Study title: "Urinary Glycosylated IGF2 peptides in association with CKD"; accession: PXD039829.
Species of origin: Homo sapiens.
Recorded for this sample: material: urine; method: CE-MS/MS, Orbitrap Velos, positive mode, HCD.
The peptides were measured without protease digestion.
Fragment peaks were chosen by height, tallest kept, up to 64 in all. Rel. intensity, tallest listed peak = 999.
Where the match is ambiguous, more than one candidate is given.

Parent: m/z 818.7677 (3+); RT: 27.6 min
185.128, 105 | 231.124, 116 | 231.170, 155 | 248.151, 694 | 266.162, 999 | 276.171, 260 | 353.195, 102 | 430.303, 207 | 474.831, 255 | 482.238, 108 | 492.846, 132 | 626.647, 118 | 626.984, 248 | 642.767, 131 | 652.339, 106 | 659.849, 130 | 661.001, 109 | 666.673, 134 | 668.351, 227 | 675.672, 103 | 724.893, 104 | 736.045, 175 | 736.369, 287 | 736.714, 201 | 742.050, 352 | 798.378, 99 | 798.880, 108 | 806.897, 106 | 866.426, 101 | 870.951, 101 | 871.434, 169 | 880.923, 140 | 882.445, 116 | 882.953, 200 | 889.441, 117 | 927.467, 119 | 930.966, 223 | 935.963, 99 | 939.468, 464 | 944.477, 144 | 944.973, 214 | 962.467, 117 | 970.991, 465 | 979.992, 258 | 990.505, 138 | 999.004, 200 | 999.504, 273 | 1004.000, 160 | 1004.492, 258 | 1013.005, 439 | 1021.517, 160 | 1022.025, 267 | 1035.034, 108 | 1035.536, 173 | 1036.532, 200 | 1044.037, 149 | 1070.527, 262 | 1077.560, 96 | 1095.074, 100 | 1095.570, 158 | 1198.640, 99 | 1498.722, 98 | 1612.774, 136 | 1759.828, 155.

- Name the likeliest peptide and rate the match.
  HKSEVAHRFKDLGEENFKALV
Confidence: 99%
Other contenders: none

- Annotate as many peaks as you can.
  {"231.170": "y2", "248.151": "b2-H2O", "266.162": "b2", "353.195": "b3", "430.303": "y4", "482.238": "b4", "652.339": "b6", "668.351": "b11++", "724.893": "b12++", "882.445": "b15++", "882.953": "b15++ iso1", "939.468": "b16++", "1004.000": "b17-H2O++", "1004.492": "b17-NH3++", "1013.005": "b17++", "1095.074": "y19++", "1095.570": "y19++ iso1"}

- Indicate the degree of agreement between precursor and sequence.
  The error is -0.1 ppm, given a calculated m/z of 818.7678.